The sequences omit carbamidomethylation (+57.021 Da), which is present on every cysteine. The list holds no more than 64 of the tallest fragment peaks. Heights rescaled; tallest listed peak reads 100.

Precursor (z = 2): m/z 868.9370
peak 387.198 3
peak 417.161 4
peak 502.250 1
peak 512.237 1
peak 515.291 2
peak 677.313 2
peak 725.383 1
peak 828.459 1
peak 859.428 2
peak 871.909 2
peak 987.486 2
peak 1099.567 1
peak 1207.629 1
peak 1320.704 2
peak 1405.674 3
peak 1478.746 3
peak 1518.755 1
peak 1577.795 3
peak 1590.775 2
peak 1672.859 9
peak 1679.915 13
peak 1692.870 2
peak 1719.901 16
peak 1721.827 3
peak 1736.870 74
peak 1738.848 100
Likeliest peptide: TGEEIFGTIGM(ox)RPNAK - 0.90
Modified residues: oxidation on M11; Formula: C74H121N21O25S; Monoisotopic mass: 1735.8563 Da; Mass error: +1.8 ppm; Explained intensity: 36%; Source protein: Protein arginine N-methyltransferase 1 (PRMT1, Q99873); Location: 327-342; Taxon: Homo sapiens; Order not shown by the fragments: T1-E3, G7-P13, N14-A15
Interpreted peaks: b4 at 417.161, b5-H2O at 512.237, b6 at 677.313, y13++ at 725.383, b10-H2O at 987.486, y11 at 1207.629, y12 at 1320.704, b13 at 1405.674, b15 at 1590.775, prec at 1736.870

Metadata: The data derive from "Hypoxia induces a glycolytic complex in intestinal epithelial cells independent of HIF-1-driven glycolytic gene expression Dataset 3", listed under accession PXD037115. Sample from Homo sapiens. Sample conditions: strain: Caco-2; material: cells. Protease used: trypsin. The measurements were made on Q Exactive. Processing: isotope clusters collapsed and converted to charge 1; other peaks left as measured.